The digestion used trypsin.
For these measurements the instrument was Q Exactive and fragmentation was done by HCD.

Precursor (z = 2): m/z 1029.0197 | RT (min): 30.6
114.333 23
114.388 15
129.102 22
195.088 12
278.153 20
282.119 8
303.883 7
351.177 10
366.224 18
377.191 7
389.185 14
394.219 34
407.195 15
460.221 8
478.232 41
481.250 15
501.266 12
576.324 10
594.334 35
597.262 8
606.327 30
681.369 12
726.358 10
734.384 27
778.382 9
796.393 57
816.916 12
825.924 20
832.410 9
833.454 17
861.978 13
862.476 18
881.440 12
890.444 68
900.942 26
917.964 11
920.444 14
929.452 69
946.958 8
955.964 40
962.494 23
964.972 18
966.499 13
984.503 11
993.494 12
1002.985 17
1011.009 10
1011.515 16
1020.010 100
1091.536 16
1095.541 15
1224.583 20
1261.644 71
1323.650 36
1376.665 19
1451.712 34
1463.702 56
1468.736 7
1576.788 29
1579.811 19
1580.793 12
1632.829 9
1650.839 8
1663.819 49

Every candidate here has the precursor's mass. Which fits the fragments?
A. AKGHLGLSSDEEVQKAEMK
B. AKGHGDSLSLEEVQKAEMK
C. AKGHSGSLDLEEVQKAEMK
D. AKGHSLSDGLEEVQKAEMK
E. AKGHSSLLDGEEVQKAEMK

Candidate D: AKGHSLSDGLEEVQKAEMK. How many b and y ions does each candidate match? 25 for A, 25 for B, 27 for C, 33 for D and 29 for E.

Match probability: 99%
Annotation: y2+ = 278.153, y3+ = 407.195, y4+ = 478.232, y5+ = 606.327, y6+ = 734.384, y7+ = 833.454, y8+ = 962.494, y9+ = 1091.536, y11+ = 1261.644, y12+ = 1376.665, y13+ = 1463.702, y14+ = 1576.788, y15+ = 1663.819, y15++ = 832.410, y16++ = 900.942, y17++ = 929.452, y18++ = 993.494, b4+ = 394.219, b5+ = 481.250, b6+ = 594.334, b7+ = 681.369, b8+ = 796.393, b10+ = 966.499, b11+ = 1095.541, b12+ = 1224.583, b13+ = 1323.650, b14+ = 1451.712, b14++ = 726.358, b15+ = 1579.811, b16+ = 1650.839, b16++ = 825.924, b17++ = 890.444, b18++ = 955.964, y1-H2O+ = 129.102, y3-H2O+ = 389.185, y4-H2O+ = 460.221, y17-H2O++ = 920.444, y18-H2O++ = 984.503, b4-NH3+ = 377.191, b6-H2O+ = 576.324, b8-H2O+ = 778.382, b16-H2O+ = 1632.829, b16-H2O++ = 816.916, b17-H2O++ = 881.440, b18-H2O++ = 946.958, a4+ = 366.224, prec-H2O++ = 1020.010, internal GH = 195.088, internal GHS = 282.119